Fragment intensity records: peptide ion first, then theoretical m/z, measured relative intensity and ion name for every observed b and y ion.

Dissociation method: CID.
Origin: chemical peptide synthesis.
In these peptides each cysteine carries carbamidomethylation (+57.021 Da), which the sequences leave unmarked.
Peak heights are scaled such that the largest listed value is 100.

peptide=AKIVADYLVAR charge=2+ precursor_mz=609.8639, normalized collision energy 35
175.119|0.9 y1
200.139|16.8 b2
242.168|0.4 b5(2+)
246.156|4.2 y2
311.190|0.2 y5(2+)
313.223|17.8 b3
345.224|7.7 y3
381.213|0.2 b7(2+)
404.222|0.1 y7(2+)
412.292|20.5 b4
437.755|0.2 b8(2+)
453.756|0.2 y8(2+)
458.309|8.3 y4
483.329|11.6 b5
487.289|0.2 b9(2+)
510.298|0.7 y9(2+)
574.345|10.7 y10(2+)
598.356|7.3 b6
621.372|29.1 y5
736.399|33.7 y6
761.419|4.1 b7
807.436|85.8 y7
874.503|6.5 b8
906.504|100.0 y8
973.572|5.4 b9
1019.588|91.2 y9
1044.609|3.7 b10
1147.683|0.1 y10

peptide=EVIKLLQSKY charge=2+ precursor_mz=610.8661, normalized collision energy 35
182.081|8.9 y1
229.118|33.5 b2
292.194|1.2 b5(2+)
310.176|26.0 y2
319.679|0.1 y5(2+)
342.202|16.6 b3
397.208|56.2 y3
440.269|22.5 y7(2+)
456.282|1.5 b8(2+)
470.297|14.1 b4
496.811|100.0 y8(2+)
520.329|46.9 b9(2+)
525.267|50.1 y4
546.345|34.7 y9(2+)
583.381|48.1 b5
638.351|68.0 y5
696.465|56.7 b6
751.435|88.8 y6
824.524|75.8 b7
879.530|75.7 y7
911.556|52.1 b8
992.614|50.1 y8
1039.651|21.0 b9

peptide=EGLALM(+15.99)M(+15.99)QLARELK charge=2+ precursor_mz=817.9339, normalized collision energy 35
260.197|13.2 y2
300.155|3.5 b3
371.193|12.0 b4
389.239|8.6 y3
429.264|1.8 y7(2+)
484.277|3.1 b5
545.341|25.0 y4
576.299|5.3 y9(2+)
616.378|26.3 y5
623.818|13.8 b11(2+)
631.312|6.6 b6
632.841|11.9 y10(2+)
668.360|21.3 y11(2+)
688.339|67.4 b12(2+)
729.462|20.5 y6
744.881|100.0 b13(2+)
778.347|81.4 b7
857.520|7.5 y7
906.406|3.1 b8
1004.556|12.0 y8
1019.490|8.3 b9
1090.527|8.3 b10
1151.591|10.6 y9
1246.628|9.5 b11
1264.675|6.3 y10
1335.712|2.0 y11
1375.671|29.4 b12
1488.755|15.7 b13
1505.818|0.6 y13

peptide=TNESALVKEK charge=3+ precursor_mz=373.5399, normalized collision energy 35
147.113|1.9 y1
216.098|19.7 b2
252.163|2.1 y4(2+)
276.155|1.3 y2
308.705|3.9 y5(2+)
344.224|4.9 y6(2+)
345.140|4.0 b3
387.740|25.1 y7(2+)
404.250|3.3 y3
422.232|0.4 b8(2+)
432.173|0.2 b4
452.261|76.7 y8(2+)
503.210|6.0 b5
503.319|6.0 y4
509.282|100.0 y9(2+)
616.294|3.1 b6
616.403|3.1 y5
687.440|0.7 y6
715.362|0.1 b7
774.472|0.6 y7
843.457|0.4 b8

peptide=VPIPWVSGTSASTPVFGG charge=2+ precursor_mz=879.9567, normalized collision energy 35
280.129|11.7 y3
310.213|7.4 b3
379.198|0.6 y4
407.265|0.2 b4
476.250|74.9 y5
577.298|15.5 y6
593.345|6.8 b5
664.330|19.9 y7
692.413|24.5 b6
735.367|10.5 y8
779.445|9.3 b7
822.399|15.0 y9
836.466|5.4 b8
923.447|0.6 y10
937.514|13.7 b9
980.468|7.2 y11
1024.546|9.7 b10
1067.500|23.5 y12
1095.583|39.7 b11
1166.569|6.8 y13
1182.615|20.7 b12
1283.663|100.0 b13
1352.648|0.3 y14
1380.716|0.1 b14
1449.701|9.6 y15
1479.784|33.0 b15
1562.785|0.1 y16

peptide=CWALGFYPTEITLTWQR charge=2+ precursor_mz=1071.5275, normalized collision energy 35
303.178|0.6 y2
347.117|2.8 b2
418.154|15.2 b3
489.257|8.9 y3
531.238|6.1 b4
574.309|0.2 y9(2+)
588.260|2.5 b5
590.305|18.4 y4
703.389|6.4 y5
704.367|3.2 y11(2+)
735.328|15.0 b6
777.901|0.2 y12(2+)
804.436|18.8 y6
806.412|1.6 y13(2+)
862.954|0.9 y14(2+)
898.392|29.0 b7
898.473|29.0 y15(2+)
917.520|8.2 y7
995.444|0.8 b8
1046.563|3.0 y8
1096.492|0.8 b9
1147.611|2.3 y9
1225.535|3.7 b10
1244.663|100.0 y10
1338.619|6.9 b11
1407.727|52.4 y11
1439.666|2.3 b12
1552.750|6.2 b13
1554.795|13.9 y12
1611.817|26.0 y13
1653.798|3.6 b14
1724.901|6.8 y14
1795.938|3.3 y15
1839.877|0.8 b15
1967.936|0.7 b16

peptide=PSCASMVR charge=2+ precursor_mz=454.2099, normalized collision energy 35
175.119|8.3 y1
185.092|20.0 b2
246.634|0.3 y4(2+)
274.187|5.5 y2
282.152|0.2 y5(2+)
345.123|12.0 b3
405.228|15.6 y3
405.683|15.6 y7(2+)
416.160|12.1 b4
492.260|41.7 y4
503.192|2.6 b5
563.297|56.2 y5
634.232|2.8 b6
723.328|100.0 y6
733.301|4.3 b7
810.360|69.1 y7

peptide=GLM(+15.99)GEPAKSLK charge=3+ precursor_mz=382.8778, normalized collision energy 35
147.113|0.5 y1
171.113|12.7 b2
238.166|0.2 y4(2+)
260.197|0.1 y2
273.684|0.1 y5(2+)
318.148|4.6 b3
322.211|7.1 y6(2+)
347.229|0.6 y3
375.170|0.3 b4
386.732|0.1 y7(2+)
400.702|0.7 b8(2+)
415.243|43.4 y8(2+)
444.218|0.2 b9(2+)
475.324|0.4 y4
488.760|100.0 y9(2+)
500.760|0.4 b10(2+)
504.212|0.8 b5
545.302|0.4 y10(2+)
546.361|0.2 y5
601.265|0.1 b6
643.414|3.2 y6
672.302|0.1 b7
772.456|0.1 y7
800.397|0.1 b8
829.478|0.1 y8
887.429|0.1 b9

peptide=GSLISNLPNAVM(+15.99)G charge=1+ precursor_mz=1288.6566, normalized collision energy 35
393.180|1.1 y4
507.223|1.0 y5
604.276|100.0 y6
685.388|3.8 b7
717.360|21.7 y7
831.403|9.5 y8
896.484|1.5 b9
918.435|25.0 y9
967.521|18.7 b10
1031.519|29.1 y10
1066.589|46.0 b11
1144.603|5.9 y11
1213.625|41.6 b12
1231.635|1.9 y12

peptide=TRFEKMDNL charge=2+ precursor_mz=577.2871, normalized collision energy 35
246.145|5.3 y2
258.156|5.0 b2
361.172|3.6 y3
375.179|1.4 y6(2+)
397.205|4.8 b6(2+)
405.224|3.3 b3
448.713|2.0 y7(2+)
454.718|34.4 b7(2+)
492.212|5.3 y4
511.740|100.0 b8(2+)
526.763|2.0 y8(2+)
534.267|21.4 b4
620.307|4.9 y5
662.362|15.6 b5
749.350|2.1 y6
793.403|10.7 b6
896.418|4.1 y7
908.429|20.8 b7
1022.472|1.4 b8
1052.519|0.4 y8

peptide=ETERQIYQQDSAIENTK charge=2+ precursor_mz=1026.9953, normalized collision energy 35
360.140|0.3 b3
362.203|11.1 y3
439.217|0.6 y8(2+)
491.246|17.3 y4
503.246|0.2 y9(2+)
516.241|5.6 b4
524.757|0.3 b8(2+)
567.275|0.5 y10(2+)
588.786|1.1 b9(2+)
604.330|13.2 y5
644.300|7.7 b5
646.299|0.8 b10(2+)
675.367|8.2 y6
689.815|3.4 b11(2+)
705.349|0.4 y12(2+)
725.334|3.3 b12(2+)
757.384|24.5 b6
762.399|85.3 y7
769.378|0.2 y13(2+)
781.876|2.6 b13(2+)
846.397|1.1 b14(2+)
877.426|17.4 y8
903.419|9.4 b15(2+)
920.447|36.5 b7
953.943|9.7 b16(2+)
962.474|20.0 y16(2+)
1005.485|23.3 y9
1048.506|26.0 b8
1133.543|9.6 y10
1176.564|25.8 b9
1291.591|100.0 b10
1296.607|25.1 y11
1378.623|11.6 b11
1409.691|4.8 y12
1449.661|26.5 b12
1537.749|3.8 y13
1562.745|48.4 b13
1691.787|38.0 b14
1693.850|1.9 y14
1805.830|10.7 b15
1822.893|0.2 y15
1906.878|3.5 b16
1923.941|0.2 y16

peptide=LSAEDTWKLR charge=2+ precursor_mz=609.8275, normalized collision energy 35
175.119|2.2 y1
201.123|4.7 b2
272.160|4.1 b3
288.203|14.5 y2
352.216|3.1 y5(2+)
401.203|5.7 b4
409.730|10.2 y6(2+)
416.298|17.0 y3
466.230|2.0 b8(2+)
474.251|11.7 y7(2+)
509.769|100.0 y8(2+)
516.230|11.4 b5
522.772|2.8 b9(2+)
553.285|71.7 y9(2+)
602.377|22.1 y4
617.278|0.7 b6
703.425|39.4 y5
803.357|5.8 b7
818.452|45.2 y6
931.452|4.7 b8
947.495|22.6 y7
1018.532|26.0 y8
1044.536|11.9 b9
1105.564|6.0 y9

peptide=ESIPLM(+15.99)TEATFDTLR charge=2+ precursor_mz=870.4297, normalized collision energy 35
288.203|0.2 y2
330.166|0.4 b3
389.251|1.3 y3
412.219|0.2 y7(2+)
427.219|0.5 b4
504.278|2.5 y4
527.264|0.2 y9(2+)
540.303|0.5 b5
651.346|3.4 y5
657.324|0.6 y11(2+)
687.338|1.1 b6
705.850|100.0 y12(2+)
752.394|5.0 y6
762.392|6.9 y13(2+)
788.386|0.9 b7
805.908|2.7 y14(2+)
823.431|5.3 y7
917.428|0.5 b8
952.473|3.4 y8
988.466|0.8 b9
1053.521|6.3 y9
1089.513|0.6 b10
1200.557|4.4 y10
1236.582|0.6 b11
1313.641|0.9 y11
1351.609|1.0 b12
1410.693|9.3 y12
1452.656|0.2 b13
1523.777|0.1 y13
1565.740|0.3 b14
1610.809|0.2 y14

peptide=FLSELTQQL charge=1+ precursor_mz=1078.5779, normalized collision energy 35
348.192|0.2 b3
388.219|5.0 y3
477.234|3.4 b4
489.267|13.5 y4
590.318|13.2 b5
602.351|9.6 y5
691.366|16.0 b6
731.393|7.0 y6
818.425|14.3 y7
819.425|55.8 b7
931.509|1.7 y8
947.483|100.0 b8